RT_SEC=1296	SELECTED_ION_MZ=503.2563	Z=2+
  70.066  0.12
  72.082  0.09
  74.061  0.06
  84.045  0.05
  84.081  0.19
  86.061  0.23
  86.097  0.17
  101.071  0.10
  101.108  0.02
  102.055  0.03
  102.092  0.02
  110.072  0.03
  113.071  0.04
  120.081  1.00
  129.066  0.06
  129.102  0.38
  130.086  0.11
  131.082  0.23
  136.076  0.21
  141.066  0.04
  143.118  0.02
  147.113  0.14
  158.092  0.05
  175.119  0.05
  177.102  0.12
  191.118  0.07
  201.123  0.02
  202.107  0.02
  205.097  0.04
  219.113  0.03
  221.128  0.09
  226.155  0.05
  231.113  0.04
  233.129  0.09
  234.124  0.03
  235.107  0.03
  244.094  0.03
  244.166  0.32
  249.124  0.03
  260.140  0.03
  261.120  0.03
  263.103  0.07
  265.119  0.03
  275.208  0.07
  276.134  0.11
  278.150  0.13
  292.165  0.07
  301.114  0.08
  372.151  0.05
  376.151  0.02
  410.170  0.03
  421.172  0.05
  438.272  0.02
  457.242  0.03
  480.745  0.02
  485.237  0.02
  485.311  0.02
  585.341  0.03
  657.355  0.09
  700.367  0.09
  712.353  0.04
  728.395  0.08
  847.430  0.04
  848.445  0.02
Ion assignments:
147.11  y1
275.21  y2
438.27  y3
585.34  y4
700.37  y5
847.43  y6
421.17  b3
129.10  y1-H2O
130.09  y1-NH3
131.08  a1
278.15  a2
410.17  FDF internal
74.06  Imm-T
84.08  Imm-K-NH3
101.11  Imm-K
120.08  Imm-F
136.08  Imm-Y
Assignment: (cam)-TFDFYKK (confidence 75%)
Measured neutral mass: 1004.498 Da

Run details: The origin of the sample is Homo sapiens. Paclitaxel-arrested 293T cells lysed, anti-FLAG immunoprecipitation, SDS-PAGE, in-gel tryptic digestion; nano-LC C18 120 min gradient, Q Exactive HF-X DDA, ion trap CID MS/MS; Sequest HT/Proteome Discoverer and SAINT scoring. Sample details: strain: HEK293T; material: cells; treatment: paclitaxel (mitotic arrest); time: mitosis; medium: DMEM with 10% fetal bovine serum; extract: anti-FLAG immunoprecipitation, in-gel digest. The enzyme used for digestion was trypsin. MS/MS fragmentation: HCD.